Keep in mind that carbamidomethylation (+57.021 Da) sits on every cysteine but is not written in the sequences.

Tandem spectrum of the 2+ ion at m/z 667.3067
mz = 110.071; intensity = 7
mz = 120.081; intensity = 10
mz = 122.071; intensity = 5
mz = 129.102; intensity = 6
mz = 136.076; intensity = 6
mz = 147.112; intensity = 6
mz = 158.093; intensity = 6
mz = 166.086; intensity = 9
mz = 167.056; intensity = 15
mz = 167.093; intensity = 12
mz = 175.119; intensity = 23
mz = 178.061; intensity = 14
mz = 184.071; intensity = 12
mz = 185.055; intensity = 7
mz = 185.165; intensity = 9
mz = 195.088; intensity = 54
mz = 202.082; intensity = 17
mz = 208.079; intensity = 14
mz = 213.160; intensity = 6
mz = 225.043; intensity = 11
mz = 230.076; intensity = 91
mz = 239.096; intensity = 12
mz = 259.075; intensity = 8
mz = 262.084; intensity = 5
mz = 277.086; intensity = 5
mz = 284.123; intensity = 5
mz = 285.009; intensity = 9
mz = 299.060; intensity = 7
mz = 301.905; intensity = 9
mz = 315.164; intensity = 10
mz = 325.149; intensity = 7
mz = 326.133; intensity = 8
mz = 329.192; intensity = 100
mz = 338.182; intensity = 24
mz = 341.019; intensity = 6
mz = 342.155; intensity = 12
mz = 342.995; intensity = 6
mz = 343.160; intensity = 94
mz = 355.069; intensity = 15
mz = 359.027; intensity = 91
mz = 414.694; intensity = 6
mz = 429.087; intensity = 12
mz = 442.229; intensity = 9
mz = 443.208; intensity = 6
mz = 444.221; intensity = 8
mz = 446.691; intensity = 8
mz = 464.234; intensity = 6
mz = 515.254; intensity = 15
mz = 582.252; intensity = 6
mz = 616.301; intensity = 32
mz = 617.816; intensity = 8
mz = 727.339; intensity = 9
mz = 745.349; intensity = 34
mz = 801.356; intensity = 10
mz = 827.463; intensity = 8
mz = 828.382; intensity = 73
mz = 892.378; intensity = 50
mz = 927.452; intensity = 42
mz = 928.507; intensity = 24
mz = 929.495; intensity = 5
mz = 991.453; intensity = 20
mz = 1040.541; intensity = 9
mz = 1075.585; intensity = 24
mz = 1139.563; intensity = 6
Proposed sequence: NDLVM(+15.99)ETADGPR
Probability: 0.99
Mods: oxidation on M5
Elemental formula: C53H88N16O22S
Precursor mass error: +0.6 ppm
Explained intensity: 59%
Bonds covered: 9 of 11
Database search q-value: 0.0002
Residues whose order the peaks leave open: N1-D2, G10-P11
Fragment assignments:
mz = 110.071; intensity = 7; id = none
mz = 120.081; intensity = 10; id = none
mz = 122.071; intensity = 5; id = none
mz = 129.102; intensity = 6; id = none
mz = 136.076; intensity = 6; id = none
mz = 147.112; intensity = 6; id = none
mz = 158.093; intensity = 6; id = y1-NH3
mz = 166.086; intensity = 9; id = none
mz = 167.056; intensity = 15; id = none
mz = 167.093; intensity = 12; id = none
mz = 175.119; intensity = 23; id = y1
mz = 178.061; intensity = 14; id = none
mz = 184.071; intensity = 12; id = none
mz = 185.055; intensity = 7; id = none
mz = 185.165; intensity = 9; id = internal-LV-CO
mz = 195.088; intensity = 54; id = none
mz = 202.082; intensity = 17; id = a2
mz = 208.079; intensity = 14; id = none
mz = 213.160; intensity = 6; id = internal-LV
mz = 225.043; intensity = 11; id = none
mz = 230.076; intensity = 91; id = b2
mz = 239.096; intensity = 12; id = none
mz = 259.075; intensity = 8; id = internal-M(+15.99)E-H2O
mz = 262.084; intensity = 5; id = none
mz = 277.086; intensity = 5; id = internal-M(+15.99)E
mz = 284.123; intensity = 5; id = none
mz = 285.009; intensity = 9; id = none
mz = 299.060; intensity = 7; id = none
mz = 301.905; intensity = 9; id = none
mz = 315.164; intensity = 10; id = a3
mz = 325.149; intensity = 7; id = b3-H2O
mz = 326.133; intensity = 8; id = b3-NH3
mz = 329.192; intensity = 100; id = y3
mz = 338.182; intensity = 24; id = none
mz = 341.019; intensity = 6; id = none
mz = 342.155; intensity = 12; id = none
mz = 342.995; intensity = 6; id = none
mz = 343.160; intensity = 94; id = b3
mz = 355.069; intensity = 15; id = none
mz = 359.027; intensity = 91; id = none
mz = 414.694; intensity = 6; id = y8-CH4SO++
mz = 429.087; intensity = 12; id = none
mz = 442.229; intensity = 9; id = b4
mz = 443.208; intensity = 6; id = none
mz = 444.221; intensity = 8; id = y4
mz = 446.691; intensity = 8; id = y8++
mz = 464.234; intensity = 6; id = none
mz = 515.254; intensity = 15; id = y5
mz = 582.252; intensity = 6; id = none
mz = 616.301; intensity = 32; id = y6
mz = 617.816; intensity = 8; id = none
mz = 727.339; intensity = 9; id = y7-H2O
mz = 745.349; intensity = 34; id = y7
mz = 801.356; intensity = 10; id = b7-H2O
mz = 827.463; intensity = 8; id = none
mz = 828.382; intensity = 73; id = y8-CH4SO
mz = 892.378; intensity = 50; id = y8
mz = 927.452; intensity = 42; id = y9-CH4SO
mz = 928.507; intensity = 24; id = none
mz = 929.495; intensity = 5; id = none
mz = 991.453; intensity = 20; id = y9
mz = 1040.541; intensity = 9; id = y10-CH4SO
mz = 1075.585; intensity = 24; id = none
mz = 1139.563; intensity = 6; id = none

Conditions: The proteins had been digested by trypsin. Precursors were fragmented using HCD; instrument: Q Exactive.